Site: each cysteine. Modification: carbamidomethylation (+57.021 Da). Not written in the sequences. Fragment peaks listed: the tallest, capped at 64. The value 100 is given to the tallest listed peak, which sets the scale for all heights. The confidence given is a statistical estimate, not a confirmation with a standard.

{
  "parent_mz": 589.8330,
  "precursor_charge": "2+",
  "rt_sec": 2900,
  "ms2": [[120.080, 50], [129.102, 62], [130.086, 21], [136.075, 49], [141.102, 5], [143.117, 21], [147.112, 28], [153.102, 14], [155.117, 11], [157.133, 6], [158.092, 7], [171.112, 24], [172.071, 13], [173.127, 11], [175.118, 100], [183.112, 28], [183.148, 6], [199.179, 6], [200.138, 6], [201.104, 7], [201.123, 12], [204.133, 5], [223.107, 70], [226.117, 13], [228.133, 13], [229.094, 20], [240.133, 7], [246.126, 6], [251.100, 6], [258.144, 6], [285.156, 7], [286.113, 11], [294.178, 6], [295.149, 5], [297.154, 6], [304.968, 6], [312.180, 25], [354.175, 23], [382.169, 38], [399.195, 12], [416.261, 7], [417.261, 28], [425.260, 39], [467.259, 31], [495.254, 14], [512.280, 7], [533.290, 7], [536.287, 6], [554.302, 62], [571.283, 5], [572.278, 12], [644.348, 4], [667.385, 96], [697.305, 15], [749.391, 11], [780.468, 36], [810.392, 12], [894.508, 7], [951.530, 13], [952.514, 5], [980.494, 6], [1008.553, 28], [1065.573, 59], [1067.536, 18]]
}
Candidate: LGGGNLLELHR
Confidence in the match: 99%
Formula: C51H87N17O15
Error: -4.5 ppm
Matched intensity: 56%
Organism: Mus musculus
Measured neutral mass: 1177.651 Da
Order not shown by the fragments: none
Explained peaks: 143.12 is a2, 153.10 is b2-H2O, 158.09 is y1-NH3, 171.11 is b2, 172.07 is internal GN, 175.12 is y1, 200.14 is a3, 228.13 is b3, 229.09 is internal GGN, 285.16 is b4, 286.11 is internal GGGN, 295.15 is y2-NH3, 312.18 is y2, 382.17 is b5-NH3, 399.20 is b5, 425.26 is y3, 467.26 is y8-H2O^2, 495.25 is b6-NH3, 512.28 is b6, 533.29 is y10^2, 536.29 is y4-H2O, 554.30 is y4, 667.39 is y5, 780.47 is y6, 894.51 is y7, 951.53 is y8, 1008.55 is y9, 1065.57 is y10

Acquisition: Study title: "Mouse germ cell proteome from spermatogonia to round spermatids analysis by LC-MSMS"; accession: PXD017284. The sample originates from Mus musculus. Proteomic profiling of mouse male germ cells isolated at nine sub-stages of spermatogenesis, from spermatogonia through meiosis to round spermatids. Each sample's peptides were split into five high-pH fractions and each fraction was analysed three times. Recorded for this sample: material: male germ cells; fraction: fraction 3. Protease for the digest: trypsin. Data were collected with HCD fragmentation on Q Exactive HF.